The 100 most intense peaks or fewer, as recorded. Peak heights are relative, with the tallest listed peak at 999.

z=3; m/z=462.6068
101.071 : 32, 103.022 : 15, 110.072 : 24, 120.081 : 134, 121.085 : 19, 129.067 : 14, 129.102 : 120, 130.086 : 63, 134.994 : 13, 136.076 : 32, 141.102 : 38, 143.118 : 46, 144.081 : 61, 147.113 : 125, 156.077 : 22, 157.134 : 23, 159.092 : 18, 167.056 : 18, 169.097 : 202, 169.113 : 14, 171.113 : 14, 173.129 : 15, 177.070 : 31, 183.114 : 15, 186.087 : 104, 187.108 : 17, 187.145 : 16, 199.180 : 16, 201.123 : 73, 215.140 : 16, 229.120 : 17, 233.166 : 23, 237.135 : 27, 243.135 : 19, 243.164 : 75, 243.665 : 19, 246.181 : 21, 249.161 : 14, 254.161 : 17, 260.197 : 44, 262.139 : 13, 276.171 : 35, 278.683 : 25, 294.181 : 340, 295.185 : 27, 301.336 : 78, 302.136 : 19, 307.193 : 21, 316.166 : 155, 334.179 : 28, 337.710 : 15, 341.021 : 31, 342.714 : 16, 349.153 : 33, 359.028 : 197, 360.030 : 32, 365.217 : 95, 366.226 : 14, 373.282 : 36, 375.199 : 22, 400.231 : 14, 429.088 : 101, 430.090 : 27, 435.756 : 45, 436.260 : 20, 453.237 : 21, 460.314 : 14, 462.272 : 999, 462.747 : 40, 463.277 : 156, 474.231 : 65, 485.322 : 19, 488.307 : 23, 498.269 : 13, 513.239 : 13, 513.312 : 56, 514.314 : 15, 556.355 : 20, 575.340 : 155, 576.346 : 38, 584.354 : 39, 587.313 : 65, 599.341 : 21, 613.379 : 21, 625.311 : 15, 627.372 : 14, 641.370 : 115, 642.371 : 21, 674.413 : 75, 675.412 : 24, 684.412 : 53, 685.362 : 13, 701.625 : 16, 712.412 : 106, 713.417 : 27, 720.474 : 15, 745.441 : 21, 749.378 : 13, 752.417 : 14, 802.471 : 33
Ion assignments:
147.113,y1
260.197,y2
373.282,y3
187.145,y3++
488.307,y4
575.340,y5
674.413,y6
337.710,y6++
745.441,y7
802.471,y8
400.231,b4
513.312,b5
584.354,b6
641.370,b7
712.412,b8
129.102,y1-H2O
130.086,y1-NH3
498.269,b11-H2O++
485.322,a5
556.355,a6
613.379,a7
684.412,a8
302.136,int(VSD)
514.314,b5 isotope
576.346,y5 isotope
642.371,b7 isotope
675.412,y6 isotope
713.417,b8 isotope
Sequences that fit:
- AARTLAGAVSDLLK: 99%
Calculated mass: 1384.8038 Da | Precursor error: -3.8 ppm | Share of listed intensity explained: 24% | Backbone bonds with an ion: 10 of 13 | Taxon: Mus musculus | Observed mass: 1384.799 Da

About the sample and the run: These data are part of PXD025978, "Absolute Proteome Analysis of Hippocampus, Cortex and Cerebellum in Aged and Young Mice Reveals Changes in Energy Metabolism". The biological source of the sample is Mus musculus. Sample details: strain: C57BL/10J; extract: SDS lysate, MED FASP LysC and trypsin digest. The digest was prepared with trypsin. Acquisition details: instrument Q Exactive HF, fragmentation HCD.